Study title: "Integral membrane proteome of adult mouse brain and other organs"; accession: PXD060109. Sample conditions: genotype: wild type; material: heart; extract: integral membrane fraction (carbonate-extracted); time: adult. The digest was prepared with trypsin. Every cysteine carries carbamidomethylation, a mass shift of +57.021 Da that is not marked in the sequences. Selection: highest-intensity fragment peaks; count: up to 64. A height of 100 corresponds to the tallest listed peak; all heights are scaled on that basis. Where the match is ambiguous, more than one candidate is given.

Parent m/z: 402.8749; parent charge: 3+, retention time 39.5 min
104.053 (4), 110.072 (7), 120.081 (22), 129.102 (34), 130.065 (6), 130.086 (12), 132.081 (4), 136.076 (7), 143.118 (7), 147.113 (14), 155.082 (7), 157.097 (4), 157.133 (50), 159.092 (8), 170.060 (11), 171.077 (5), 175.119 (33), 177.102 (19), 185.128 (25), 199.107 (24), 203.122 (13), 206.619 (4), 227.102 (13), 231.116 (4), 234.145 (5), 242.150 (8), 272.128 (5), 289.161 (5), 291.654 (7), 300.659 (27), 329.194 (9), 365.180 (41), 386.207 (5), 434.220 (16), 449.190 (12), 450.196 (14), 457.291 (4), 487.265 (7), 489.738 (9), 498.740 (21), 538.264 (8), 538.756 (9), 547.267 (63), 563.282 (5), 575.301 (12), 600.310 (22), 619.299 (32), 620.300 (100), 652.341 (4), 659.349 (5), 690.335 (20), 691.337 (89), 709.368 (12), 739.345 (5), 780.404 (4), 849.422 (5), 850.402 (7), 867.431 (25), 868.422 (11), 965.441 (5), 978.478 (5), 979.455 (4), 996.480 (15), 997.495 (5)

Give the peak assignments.
147.113 = y1 +K; 234.145 = y2 +S; 780.404 = y6; 867.431 = y7 +S; 434.220 = y7^2; 996.480 = y8 +E; 498.740 = y8^2; 547.267 = y9^2 +P; 365.180 = y9^3; 129.102 = y1-H2O; 130.086 = y1-NH3; 849.422 = y7-H2O; 850.402 = y7-NH3; 978.478 = y8-H2O; 979.455 = y8-NH3; 489.738 = y8-H2O^2; 538.264 = y9-H2O^2; 538.756 = y9-NH3^2; 120.081 = imm F

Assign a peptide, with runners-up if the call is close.
IPESFRENSK 0.99
Another precursor seems to contribute: IAGLCNR (2+), giving 175.119 = y1; 185.128 = b2; 242.150 = b3; 289.161 = y2; 449.190 = y3; 619.299 = y5; 690.335 = y6